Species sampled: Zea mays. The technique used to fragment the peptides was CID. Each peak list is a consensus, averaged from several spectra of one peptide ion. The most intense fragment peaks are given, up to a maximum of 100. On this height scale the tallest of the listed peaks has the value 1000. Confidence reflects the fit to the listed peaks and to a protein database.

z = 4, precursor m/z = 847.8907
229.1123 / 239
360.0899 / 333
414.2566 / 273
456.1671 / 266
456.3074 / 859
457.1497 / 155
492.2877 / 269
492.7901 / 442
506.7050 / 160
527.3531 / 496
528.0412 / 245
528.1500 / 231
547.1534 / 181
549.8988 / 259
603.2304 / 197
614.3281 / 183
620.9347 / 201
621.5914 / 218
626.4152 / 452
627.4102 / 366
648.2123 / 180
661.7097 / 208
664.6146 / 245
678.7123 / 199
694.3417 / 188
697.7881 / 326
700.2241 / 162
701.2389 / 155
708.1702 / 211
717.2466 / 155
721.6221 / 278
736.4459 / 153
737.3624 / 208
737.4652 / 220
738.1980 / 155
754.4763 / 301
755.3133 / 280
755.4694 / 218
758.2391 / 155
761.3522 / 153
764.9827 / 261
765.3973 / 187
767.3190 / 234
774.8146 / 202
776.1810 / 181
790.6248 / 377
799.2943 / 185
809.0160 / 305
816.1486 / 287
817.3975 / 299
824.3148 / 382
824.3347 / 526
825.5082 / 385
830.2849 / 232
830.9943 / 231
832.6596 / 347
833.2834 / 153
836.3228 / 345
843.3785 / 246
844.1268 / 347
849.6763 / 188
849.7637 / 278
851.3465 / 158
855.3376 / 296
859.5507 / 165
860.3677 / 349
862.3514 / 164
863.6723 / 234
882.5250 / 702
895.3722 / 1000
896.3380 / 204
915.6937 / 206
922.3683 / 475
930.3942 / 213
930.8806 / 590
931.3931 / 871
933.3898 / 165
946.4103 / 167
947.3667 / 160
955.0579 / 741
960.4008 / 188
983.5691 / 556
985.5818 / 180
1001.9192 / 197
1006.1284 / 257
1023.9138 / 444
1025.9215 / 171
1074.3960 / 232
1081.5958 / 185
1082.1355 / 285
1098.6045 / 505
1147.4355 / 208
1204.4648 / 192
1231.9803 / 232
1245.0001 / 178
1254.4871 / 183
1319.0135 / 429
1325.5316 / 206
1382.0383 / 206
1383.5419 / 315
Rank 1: ADPAEHRPAEEDEEAAAAGEDEDTGAQVAPIVK
Reliability: strong, 90%
Mods: none
Chemical formula: C140H218N40O58
Calculated mass: 3387.5339 Da
Intensity explained: 41%
Bonds covered: 13 of 32
Order not fixed by the main ion series: A1-A15, G19-E20, P30-K33
Fragment annotation: {"456.31": "y4", "527.35": "y5", "626.42": "y6", "754.48": "y7", "825.51": "y8", "882.53": "y9", "983.57": "y10", "492.29": "y10++", "1098.60": "y11", "614.33": "y12++", "824.33": "b15++", "549.90": "b15+++", "895.37": "b17++", "930.88": "b18++", "620.93": "b18+++", "1023.91": "b20++", "836.32": "b24+++", "855.34": "b25+++", "1382.04": "b27++", "737.47": "y7-NH3", "1081.60": "y11-NH3", "603.23": "b6-H2O", "851.35": "b16-NH3++", "922.37": "b18-NH3++", "1245.00": "b24-H2O++", "843.38": "precursor-H2O++++", "627.41": "y6 isotope", "755.47": "y7 isotope", "931.39": "b18++ isotope"}